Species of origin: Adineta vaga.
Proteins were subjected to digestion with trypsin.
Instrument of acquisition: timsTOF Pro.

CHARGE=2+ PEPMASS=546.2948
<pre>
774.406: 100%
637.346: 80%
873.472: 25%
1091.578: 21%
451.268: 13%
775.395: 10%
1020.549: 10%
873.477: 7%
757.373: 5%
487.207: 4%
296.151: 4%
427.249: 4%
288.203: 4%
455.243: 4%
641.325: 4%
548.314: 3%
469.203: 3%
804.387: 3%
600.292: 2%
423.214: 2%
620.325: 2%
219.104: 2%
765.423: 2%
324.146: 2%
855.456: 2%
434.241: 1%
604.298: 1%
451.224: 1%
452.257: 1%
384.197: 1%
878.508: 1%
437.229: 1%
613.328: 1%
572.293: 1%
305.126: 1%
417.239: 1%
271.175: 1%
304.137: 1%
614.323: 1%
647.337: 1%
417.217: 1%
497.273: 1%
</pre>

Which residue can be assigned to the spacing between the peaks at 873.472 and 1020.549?
Difference 147.077, in line with phenylalanine (F) (residue mass 147.068).

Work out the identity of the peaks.
288.203 y2 +LR; 451.268 y3 +Y; 637.346 y4 +W; 774.406 y5 +H; 873.472 y6 +V; 1020.549 y7 +F; 455.243 b4; 641.325 b5 +W; 804.387 b6 +Y; 271.175 y2-17; 434.241 y3-17; 620.325 y4-17; 757.373 y5-17; 437.229 b4-18; 427.249 a4; 613.328 a5; 1091.578 p; 296.151 internal-HW-28; 324.146 internal-HW; 423.214 internal-VHW; 600.292 internal-HWYL

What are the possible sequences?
{"AFVHWYLR": 0.99}

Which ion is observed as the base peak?
The peak at m/z 774.406 is assigned to y5, which represents the last 5 residues (HWYLR), charge 1+.

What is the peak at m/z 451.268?
m/z 451.268, ion y3, the last 3 residues (YLR), charge 1+.